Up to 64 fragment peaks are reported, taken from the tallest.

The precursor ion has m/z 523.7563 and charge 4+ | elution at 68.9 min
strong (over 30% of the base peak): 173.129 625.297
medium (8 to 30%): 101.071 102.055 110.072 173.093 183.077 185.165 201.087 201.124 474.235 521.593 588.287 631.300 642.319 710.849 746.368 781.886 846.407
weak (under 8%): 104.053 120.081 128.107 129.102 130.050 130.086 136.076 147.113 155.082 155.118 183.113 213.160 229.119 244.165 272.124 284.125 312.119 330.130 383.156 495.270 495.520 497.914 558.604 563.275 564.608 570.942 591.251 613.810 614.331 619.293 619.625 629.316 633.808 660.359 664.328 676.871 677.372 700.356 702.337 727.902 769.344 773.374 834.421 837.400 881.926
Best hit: TVEAEAAHGTVTRHYRMY
Match confidence: near certain
PTMs: none; Elemental formula: C90H138N28O28S; Error: +0.2 ppm; From protein: Isocitrate dehydrogenase [NADP] cytoplasmic (IDH1, O75874); Residues: 302-319; Taxon: Homo sapiens; Measured neutral mass: 2090.996 Da; Order not shown by the fragments: T10-R13, H14-Y18
Ions assigned: 769.344 is y5, 613.810 is y9++, 642.319 is y10++, 710.849 is y11++, 474.235 is y11+++, 746.368 is y12++, 497.914 is y12+++, 781.886 is y13++, 521.593 is y13+++, 846.407 is y14++, 564.608 is y14+++, 881.926 is y15++, 588.287 is y15+++, 631.300 is y16+++, 664.328 is y17+++, 201.124 is b2, 633.808 is y10-NH3++, 702.337 is y11-NH3++, 773.374 is y13-NH3++, 837.400 is y14-H2O++, 183.113 is b2-H2O, 173.129 is a2, 173.093 is int EA-CO, 183.077 is int EA-H2O, 201.087 is int EA, 229.119 is int VE, 272.124 is int AEA, 312.119 is int EAE-H2O, 330.130 is int EAE, 102.055 is imm E, 104.053 is imm M, 110.072 is imm H, 136.076 is imm Y

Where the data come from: Sample from Homo sapiens. Recorded for this sample: method: Q Exactive, LC-MS/MS. Ions fragmented via HCD.